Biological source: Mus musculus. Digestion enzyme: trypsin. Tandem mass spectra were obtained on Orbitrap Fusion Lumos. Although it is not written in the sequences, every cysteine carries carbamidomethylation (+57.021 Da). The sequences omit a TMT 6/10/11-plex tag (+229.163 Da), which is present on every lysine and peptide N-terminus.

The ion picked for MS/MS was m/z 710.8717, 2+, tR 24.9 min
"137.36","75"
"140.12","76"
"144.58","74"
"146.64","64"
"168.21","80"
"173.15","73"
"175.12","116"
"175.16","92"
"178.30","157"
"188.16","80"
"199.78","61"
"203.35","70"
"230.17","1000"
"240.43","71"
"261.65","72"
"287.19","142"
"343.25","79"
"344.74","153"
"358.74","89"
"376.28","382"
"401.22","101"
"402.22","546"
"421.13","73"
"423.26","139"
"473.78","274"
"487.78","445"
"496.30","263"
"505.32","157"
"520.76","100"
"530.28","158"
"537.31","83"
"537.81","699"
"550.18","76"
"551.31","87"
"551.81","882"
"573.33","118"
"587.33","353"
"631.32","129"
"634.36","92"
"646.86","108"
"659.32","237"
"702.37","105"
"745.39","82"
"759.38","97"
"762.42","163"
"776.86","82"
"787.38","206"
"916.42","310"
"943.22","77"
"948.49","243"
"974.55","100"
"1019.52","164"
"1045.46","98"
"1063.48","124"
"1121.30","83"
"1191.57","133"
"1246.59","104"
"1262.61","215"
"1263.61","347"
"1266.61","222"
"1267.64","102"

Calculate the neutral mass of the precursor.
A neutral mass of 1419.729 Da follows from (m/z − 1.00728) × 2.

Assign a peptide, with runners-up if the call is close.
1) GDAGEQEEK (very high, 99%)

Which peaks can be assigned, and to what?
376.28 (y1) | 505.32 (y2) | 634.36 (y3) | 762.42 (y4) | 948.49 (y6) | 1019.52 (y7) | 287.19 (b1) | 402.22 (b2) | 530.28 (b4) | 659.32 (b5) | 787.38 (b6) | 916.42 (b7) | 1045.46 (b8) | 745.39 (y4-NH3) | 631.32 (a5) | 759.38 (a6) | 230.17 (cleaved tag)

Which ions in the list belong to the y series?
y1, y2, y3, y4, y6 and y7.

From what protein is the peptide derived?
Uncharacterized protein KIAA0513 (Kiaa0513, Q8R0A7), residues 324 to 332.

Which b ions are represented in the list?
b1, b2, b4, b5, b6, b7 and b8.

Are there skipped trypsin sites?
None were missed.